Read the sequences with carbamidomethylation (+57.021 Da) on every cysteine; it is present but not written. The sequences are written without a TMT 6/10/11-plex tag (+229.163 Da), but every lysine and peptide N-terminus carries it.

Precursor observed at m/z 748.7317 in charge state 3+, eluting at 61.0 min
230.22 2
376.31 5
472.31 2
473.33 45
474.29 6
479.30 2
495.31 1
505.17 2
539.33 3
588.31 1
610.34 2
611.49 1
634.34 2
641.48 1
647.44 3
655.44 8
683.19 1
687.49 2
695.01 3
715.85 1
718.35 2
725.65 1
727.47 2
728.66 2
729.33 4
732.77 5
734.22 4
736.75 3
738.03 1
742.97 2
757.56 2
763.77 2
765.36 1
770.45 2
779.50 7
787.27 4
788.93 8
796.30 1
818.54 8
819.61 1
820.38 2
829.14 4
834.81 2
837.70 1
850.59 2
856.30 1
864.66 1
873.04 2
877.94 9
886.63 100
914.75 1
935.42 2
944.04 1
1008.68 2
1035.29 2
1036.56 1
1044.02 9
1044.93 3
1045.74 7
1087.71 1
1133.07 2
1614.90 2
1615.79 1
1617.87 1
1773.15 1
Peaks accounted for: 376.31 (y1+) | 473.33 (y2+) | 474.29 (y2+ M+1) | 647.44 (b4+) | 655.44 (b10++) | 779.50 (b12++) | 829.14 (b13++) | 886.63 (b14++)
Peptide candidates:
#1 SGCIVNNLAEFTVDPK + a sodium ion in place of a proton (+21.982 Da) (site open) (confidence 0.90)
Organism: Homo sapiens

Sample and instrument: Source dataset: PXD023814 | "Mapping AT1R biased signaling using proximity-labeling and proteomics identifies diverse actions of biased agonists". Derived from Homo sapiens. Recorded for this sample: material: cells (streptavidin-enriched proximity-labeled proteins); genotype: doxycycline-inducible AT1R-APEX overexpression; extract: biotin-streptavidin enrichment; method: TMT multiplexed labeling, Orbitrap. Digestion protease: trypsin. Fragmentation used: CID. Fragment masses are of low resolution, good to about 0.5 m/z.